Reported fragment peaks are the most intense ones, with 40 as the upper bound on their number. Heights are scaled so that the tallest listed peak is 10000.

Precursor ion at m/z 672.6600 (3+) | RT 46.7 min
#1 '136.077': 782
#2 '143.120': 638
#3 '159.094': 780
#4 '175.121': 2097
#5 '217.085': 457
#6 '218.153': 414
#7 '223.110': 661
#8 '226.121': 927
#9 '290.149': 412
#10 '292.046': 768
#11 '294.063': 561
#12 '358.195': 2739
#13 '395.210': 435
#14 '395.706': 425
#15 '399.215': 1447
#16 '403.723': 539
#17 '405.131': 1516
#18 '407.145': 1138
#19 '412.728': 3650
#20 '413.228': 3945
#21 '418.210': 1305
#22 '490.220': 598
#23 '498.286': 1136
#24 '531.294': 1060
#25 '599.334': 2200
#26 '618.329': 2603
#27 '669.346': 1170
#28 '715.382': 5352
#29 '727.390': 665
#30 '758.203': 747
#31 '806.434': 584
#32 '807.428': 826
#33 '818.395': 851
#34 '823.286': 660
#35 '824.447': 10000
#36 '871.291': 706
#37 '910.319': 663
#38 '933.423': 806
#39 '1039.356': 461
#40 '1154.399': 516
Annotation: 175.121 y1 +R | 399.215 y3 +SH | 498.286 y4 +V | 599.334 y5 +T | 727.390 y6 +Q | 824.447 y7 +P | 412.728 y7++ | 806.434 y7-H2O | 403.723 y7-H2O++
Top candidate: SDSIRSC(+57.02)C(+57.02)LIPQTVSHR
Probability correct: 90%
Matched intensity: 39%
Backbone bonds with an ion: 6 of 16
Species: Homo sapiens
Residues the ladder does not order: S1-I10, S15-H16

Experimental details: Material from Homo sapiens was analysed. Which fragmentation method? HCD.